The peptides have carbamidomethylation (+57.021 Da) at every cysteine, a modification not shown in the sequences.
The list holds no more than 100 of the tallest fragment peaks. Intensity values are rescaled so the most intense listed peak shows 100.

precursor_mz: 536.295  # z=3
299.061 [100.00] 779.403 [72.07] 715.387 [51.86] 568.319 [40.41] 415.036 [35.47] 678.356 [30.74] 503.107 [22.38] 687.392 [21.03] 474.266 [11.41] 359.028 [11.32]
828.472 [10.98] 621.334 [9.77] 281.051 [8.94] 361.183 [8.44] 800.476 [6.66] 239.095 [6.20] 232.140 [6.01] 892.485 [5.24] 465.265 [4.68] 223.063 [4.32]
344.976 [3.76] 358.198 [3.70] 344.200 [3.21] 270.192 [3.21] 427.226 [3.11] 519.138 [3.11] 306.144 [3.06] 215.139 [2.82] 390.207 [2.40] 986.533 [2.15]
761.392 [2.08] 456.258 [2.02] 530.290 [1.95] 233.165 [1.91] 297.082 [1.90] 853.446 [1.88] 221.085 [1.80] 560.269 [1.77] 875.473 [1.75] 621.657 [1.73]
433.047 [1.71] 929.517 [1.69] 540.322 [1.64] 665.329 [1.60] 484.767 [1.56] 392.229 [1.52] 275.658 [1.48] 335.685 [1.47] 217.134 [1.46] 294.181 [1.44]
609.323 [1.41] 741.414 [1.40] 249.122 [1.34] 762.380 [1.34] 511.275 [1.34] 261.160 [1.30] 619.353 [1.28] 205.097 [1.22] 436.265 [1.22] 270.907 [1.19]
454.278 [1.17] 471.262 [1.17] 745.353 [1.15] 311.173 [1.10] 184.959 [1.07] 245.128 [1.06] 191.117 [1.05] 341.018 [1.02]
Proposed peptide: RLPSNFITGFLEGR 99%
Mods: none; Elemental formula: C73H115N21O20; Theoretical neutral mass: 1605.8627 Da; Bonds covered: 10 of 13; Protein's organism: Chaetomium thermophilum; Measured neutral mass: 1605.863 Da
Peak identities:
- y_2, 232.140
- y_3, 361.183
- y_4, 474.266
- y_5, 621.334
- y_5++, 311.173
- y_6, 678.356
- y_7, 779.403
- y_7++, 390.207
- y_8, 892.485
- b_2, 270.192
- b_4, 454.278
- b_5, 568.319
- b_6, 715.387
- b_6++, 358.198
- b_7, 828.472
- b_8, 929.517
- b_8++, 465.265
- b_9, 986.533
- y_4-H2O, 456.258
- y_7-H2O, 761.392
- y_7-NH3, 762.380
- y_9-H2O++, 511.275
- b_4-H2O, 436.265
- b_5-H2O++, 275.658
- b_9-H2O++, 484.767
- a_5, 540.322
- a_6, 687.392
- a_7, 800.476
- parent-H2O+++, 530.290
- internal-GF, 205.097
- internal-IT, 215.139
- internal-FI-CO, 233.165
- internal-FI, 261.160
- internal-TGF, 306.144

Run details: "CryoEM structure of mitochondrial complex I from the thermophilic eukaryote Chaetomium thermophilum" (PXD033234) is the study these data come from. The sample originates from Thermochaetoides thermophila. Sample details: material: purified mitochondrial complex I. enzyme=trypsin. The peptide ions were fragmented by HCD; the mass spectrometer was Orbitrap Fusion Lumos.